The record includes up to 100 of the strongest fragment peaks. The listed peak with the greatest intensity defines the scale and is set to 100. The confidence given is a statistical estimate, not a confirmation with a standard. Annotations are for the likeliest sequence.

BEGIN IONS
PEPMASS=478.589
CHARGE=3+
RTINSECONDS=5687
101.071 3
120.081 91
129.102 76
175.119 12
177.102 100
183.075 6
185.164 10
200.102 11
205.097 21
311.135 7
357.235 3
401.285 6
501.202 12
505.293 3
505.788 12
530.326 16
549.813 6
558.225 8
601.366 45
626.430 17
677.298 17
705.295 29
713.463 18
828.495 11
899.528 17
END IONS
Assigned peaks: y1 = 175.119, y3 = 401.285, y4 = 530.326, y5 = 601.366, b4 = 501.202, b5 = 558.225, b6 = 705.295, a6 = 677.298, Imm-F = 120.081
Top candidate: NRDDGFKAELLR
P(correct): 0.99
Modifications: none
Share of listed intensity explained: 42%
Cleavages seen: 7 of 11
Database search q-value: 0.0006
Source protein: Alcohol dehydrogenase, zinc-containing (PP_1720, Q88M54)
Measured neutral mass: 1432.745 Da
Residues the ladder does not order: N1-D4

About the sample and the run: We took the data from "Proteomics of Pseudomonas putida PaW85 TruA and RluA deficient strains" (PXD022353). The sample comes from Pseudomonas putida KT2440. Recorded for this sample: strain: PaW85 (KT2440 isogenic); material: whole cells; genotype: truA deletion; medium: M9 glucose + casamino acids; time: mid-log phase. Cleaved with trypsin. Which instrument? LTQ Orbitrap XL.